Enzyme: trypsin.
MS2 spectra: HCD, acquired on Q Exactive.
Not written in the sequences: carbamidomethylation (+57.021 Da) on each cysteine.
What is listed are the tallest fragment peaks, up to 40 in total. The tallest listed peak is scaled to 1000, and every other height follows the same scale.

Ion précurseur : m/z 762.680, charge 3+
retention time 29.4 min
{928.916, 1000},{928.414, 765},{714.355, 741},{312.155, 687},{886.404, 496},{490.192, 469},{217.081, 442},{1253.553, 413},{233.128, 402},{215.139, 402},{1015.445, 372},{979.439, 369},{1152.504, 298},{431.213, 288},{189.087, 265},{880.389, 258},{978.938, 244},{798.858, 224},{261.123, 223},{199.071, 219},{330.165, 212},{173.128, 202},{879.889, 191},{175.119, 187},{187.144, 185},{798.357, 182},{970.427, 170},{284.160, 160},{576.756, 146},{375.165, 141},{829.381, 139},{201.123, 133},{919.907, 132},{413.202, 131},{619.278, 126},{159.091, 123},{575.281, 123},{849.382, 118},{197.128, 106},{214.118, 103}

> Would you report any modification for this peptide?
Yes. To report: deamidation on N14.

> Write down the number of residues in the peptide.
Its length is 20 residues.

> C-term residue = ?
The residue is arginine (R).

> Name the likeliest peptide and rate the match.
1. DTITPYNDITHEGN(deam)GFTFSR - very strong

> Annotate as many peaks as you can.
{"175.119": "y1", "187.144": "int TI-CO", "189.087": "a2", "197.128": "int TI-H2O", "199.071": "b2-H2O", "215.139": "int TI", "217.081": "b2", "233.128": "int PY-CO", "261.123": "int PY", "312.155": "b3-H2O", "330.165": "b3", "375.165": "int PYN", "413.202": "b4-H2O", "431.213": "b4", "490.192": "int PYND", "576.756": "y10++", "714.355": "y6", "798.357": "y14++", "798.858": "y14++ isotope", "829.381": "y7", "879.889": "y15++", "880.389": "y15++ isotope", "886.404": "y8", "919.907": "y16-NH3++", "928.414": "y16++", "928.916": "y16++ isotope", "970.427": "y17-NH3++", "978.938": "y17++", "979.439": "y17++ isotope", "1015.445": "y9", "1152.504": "y10", "1253.553": "y11"}

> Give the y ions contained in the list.
y1, y6, y7, y8, y9, y10, y11, y14, y15, y16 and y17.

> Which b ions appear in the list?
b2, b3 and b4.

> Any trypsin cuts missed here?
Zero.

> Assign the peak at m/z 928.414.
Assignment for m/z 928.414: y16++, i.e. the last 16 residues (PYNDITHEGNGFTFSR), charge 2+.